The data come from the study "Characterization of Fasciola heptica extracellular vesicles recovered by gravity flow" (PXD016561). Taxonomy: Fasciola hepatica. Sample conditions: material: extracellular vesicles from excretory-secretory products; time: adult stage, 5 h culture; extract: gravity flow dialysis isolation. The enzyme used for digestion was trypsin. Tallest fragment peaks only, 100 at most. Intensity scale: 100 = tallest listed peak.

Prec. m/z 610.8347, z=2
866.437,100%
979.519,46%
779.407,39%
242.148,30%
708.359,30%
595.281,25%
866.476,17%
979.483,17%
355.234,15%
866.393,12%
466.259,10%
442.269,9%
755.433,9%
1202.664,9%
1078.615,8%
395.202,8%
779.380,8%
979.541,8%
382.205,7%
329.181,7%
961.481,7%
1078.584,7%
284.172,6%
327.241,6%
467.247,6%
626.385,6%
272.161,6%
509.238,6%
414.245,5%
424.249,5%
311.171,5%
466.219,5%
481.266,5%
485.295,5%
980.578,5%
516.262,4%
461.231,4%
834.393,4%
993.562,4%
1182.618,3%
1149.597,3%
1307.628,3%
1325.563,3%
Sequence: AAVLSALEAGYR, 99%
Formula: C54H89N15O17; Theoretical neutral mass: 1219.6561 Da; Mass error: -1.0 ppm; Intensity explained: 66%; Bond coverage: 8 of 11; Protein match: Aldo-keto reductase (D915_006235, A0A4E0R8Y2); Neutral mass: 1219.655 Da; Order not fixed by the main ion series: G10-R12
Fragment annotation: 242.148 b3, 272.161 internal LSA, 327.241 a4, 355.234 b4, 395.202 y3, 424.249 b5-H2O, 442.269 b5, 481.266 y9-H2O²⁺, 595.281 y5, 626.385 b7, 708.359 y6, 755.433 b8, 779.407 y7, 866.437 y8, 979.519 y9, 1078.584 y10